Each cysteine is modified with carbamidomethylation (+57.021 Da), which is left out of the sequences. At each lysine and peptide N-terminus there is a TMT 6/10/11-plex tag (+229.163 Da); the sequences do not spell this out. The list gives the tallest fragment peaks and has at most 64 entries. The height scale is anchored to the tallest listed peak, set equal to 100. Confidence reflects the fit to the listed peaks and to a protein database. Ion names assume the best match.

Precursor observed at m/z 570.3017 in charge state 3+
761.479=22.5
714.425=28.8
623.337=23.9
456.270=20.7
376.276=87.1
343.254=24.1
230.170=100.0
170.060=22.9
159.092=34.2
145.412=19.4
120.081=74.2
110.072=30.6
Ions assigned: 159.09 -> W immonium; 230.17 -> cleaved tag; 343.25 -> b1; 376.28 -> y1; 623.34 -> y3; 714.43 -> b4
Sequence: ILEEWGESCK
P(correct): 90%
Chemical formula: C70[13C]8H123N15[15N]2O23S
Precursor mass error: -4.4 ppm
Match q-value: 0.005
Measured neutral mass: 1707.883 Da
Order taken from the database: L2-E4, W5-E7, S8-C9

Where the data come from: Sampled organism(s): Danio rerio. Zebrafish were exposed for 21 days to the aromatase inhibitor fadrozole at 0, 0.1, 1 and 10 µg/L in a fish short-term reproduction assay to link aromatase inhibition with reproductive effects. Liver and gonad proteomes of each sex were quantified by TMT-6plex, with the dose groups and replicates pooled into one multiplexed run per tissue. Recorded for this sample: material: liver; time: 21 days exposure. Proteolytic enzyme: trypsin. Instrument: Q Exactive.